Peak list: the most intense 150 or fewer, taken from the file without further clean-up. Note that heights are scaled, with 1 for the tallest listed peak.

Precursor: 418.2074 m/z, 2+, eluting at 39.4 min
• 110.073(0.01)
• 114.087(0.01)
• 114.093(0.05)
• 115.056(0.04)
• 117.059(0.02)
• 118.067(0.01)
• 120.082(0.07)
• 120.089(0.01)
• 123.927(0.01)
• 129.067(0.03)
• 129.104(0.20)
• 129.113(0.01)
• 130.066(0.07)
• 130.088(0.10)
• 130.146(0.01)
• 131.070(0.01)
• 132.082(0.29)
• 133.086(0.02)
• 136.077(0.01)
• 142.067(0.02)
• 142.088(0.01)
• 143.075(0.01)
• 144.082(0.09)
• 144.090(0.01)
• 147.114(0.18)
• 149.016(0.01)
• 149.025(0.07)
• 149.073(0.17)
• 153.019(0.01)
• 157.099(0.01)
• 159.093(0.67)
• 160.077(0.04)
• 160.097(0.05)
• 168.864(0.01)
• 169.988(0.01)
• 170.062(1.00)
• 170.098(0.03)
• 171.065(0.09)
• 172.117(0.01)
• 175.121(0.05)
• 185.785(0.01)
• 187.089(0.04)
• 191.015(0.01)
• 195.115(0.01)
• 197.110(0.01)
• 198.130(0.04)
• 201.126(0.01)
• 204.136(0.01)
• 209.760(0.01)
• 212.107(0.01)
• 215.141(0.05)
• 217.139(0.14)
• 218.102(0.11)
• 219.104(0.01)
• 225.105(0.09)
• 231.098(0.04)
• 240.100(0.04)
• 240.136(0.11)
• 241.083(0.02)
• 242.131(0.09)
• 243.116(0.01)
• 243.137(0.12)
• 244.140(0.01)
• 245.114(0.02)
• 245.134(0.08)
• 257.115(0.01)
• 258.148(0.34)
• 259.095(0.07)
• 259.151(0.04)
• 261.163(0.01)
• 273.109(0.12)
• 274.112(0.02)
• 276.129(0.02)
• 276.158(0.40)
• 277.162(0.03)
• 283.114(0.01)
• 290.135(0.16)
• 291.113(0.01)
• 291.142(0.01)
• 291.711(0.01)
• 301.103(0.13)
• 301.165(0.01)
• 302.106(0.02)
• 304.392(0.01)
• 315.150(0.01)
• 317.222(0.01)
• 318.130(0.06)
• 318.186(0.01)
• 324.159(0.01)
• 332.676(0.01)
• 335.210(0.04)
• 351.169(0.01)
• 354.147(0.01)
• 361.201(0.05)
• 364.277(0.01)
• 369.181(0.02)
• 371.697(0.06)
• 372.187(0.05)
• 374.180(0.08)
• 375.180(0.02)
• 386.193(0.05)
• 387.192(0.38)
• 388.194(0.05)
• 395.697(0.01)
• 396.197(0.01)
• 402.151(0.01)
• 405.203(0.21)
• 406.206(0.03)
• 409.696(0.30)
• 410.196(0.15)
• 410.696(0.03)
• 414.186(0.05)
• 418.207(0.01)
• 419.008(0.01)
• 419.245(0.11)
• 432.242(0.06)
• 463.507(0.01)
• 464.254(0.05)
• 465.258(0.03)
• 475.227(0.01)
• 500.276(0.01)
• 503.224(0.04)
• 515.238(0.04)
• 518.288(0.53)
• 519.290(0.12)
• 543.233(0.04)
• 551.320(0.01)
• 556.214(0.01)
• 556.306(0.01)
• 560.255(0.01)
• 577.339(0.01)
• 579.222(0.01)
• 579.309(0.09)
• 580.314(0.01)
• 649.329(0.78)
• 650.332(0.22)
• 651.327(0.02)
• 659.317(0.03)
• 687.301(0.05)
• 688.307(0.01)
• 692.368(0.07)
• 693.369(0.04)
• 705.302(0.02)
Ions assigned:
ion	m/z
y1-H2O	129.104
y1-NH3	130.088
y1	147.114
immonium W	159.093
immonium W+i	160.097
internal IE-CO	215.141
internal MI-CO	217.139
internal EE-CO	231.098
internal EE-H2O	241.083
internal IE	243.137
internal IE+i	244.140
internal MI	245.134
y2-H2O	258.148
internal EE	259.095
y2-H2O+i	259.151
y2	276.158
y2+i	277.162
a2	290.135
b2	318.130
internal MIE	374.180
internal MIE+i	375.180
y3-H2O	387.192
y3-H2O+i	388.194
y3	405.203
y3+i	406.206
parent-NH3^2	409.696
parent-NH3^2+i	410.196
parent-NH3^2+2i	410.696
parent^2	418.207
y4-H2O	500.276
internal MIEE	503.224
y4	518.288
y4+i	519.290
b4	560.255
y5	649.329
y5+i	650.332
Sequence: WMIEEK
ID confidence: 70%
Lower-ranked matches: WMLEEK [30%]
Precursor neutral mass: 834.400 Da

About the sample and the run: This sample is of Homo sapiens origin. Proteolysis: trypsin. Tandem mass spectra were obtained by HCD.